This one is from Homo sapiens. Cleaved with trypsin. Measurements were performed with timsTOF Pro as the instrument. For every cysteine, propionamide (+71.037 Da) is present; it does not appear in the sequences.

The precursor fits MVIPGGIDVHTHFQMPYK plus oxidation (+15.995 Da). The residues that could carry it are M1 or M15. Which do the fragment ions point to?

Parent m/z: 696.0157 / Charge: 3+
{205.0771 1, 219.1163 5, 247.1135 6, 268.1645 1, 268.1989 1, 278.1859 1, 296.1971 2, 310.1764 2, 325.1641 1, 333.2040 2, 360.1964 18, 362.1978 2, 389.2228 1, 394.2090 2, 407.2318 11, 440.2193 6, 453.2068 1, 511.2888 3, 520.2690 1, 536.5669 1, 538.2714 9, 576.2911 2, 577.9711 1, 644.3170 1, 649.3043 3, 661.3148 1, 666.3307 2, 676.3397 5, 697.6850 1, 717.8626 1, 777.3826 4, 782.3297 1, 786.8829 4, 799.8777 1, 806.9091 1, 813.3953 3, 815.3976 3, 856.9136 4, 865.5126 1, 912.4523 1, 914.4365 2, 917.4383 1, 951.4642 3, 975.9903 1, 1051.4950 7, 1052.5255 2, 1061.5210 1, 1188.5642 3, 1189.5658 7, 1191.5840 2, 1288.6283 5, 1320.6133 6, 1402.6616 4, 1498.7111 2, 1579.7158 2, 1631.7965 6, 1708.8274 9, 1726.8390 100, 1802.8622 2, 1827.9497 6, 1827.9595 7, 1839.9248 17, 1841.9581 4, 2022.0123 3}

M[+15.9949]VIPGGIDVHTHFQMPYK, with M1 as the site. Agreement with b3 at 360.1964, y15 at 1726.8390 and y16 at 1839.9248 is found for M1 but not for M15.

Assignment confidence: almost certain
Fragment matches: 310.1764 = y2 | 407.2318 = y3 | 538.2714 = y4 | 666.3307 = y5 | 813.3953 = y6 | 1051.4950 = y8 | 1188.5642 = y9 | 644.3170 = y10^2 | 1402.6616 = y11 | 786.8829 = y13^2 | 815.3976 = y14^2 | 1726.8390 = y15 | 1839.9248 = y16 | 247.1135 = b2 | 360.1964 = b3 | 649.3043 = y5-NH3 | 1498.7111 = y12-NH3 | 1708.8274 = y15-H2O | 296.1971 = b3-CH4SO | 219.1163 = a2 | 268.1645 = internal-IPG | 453.2068 = internal-DVHT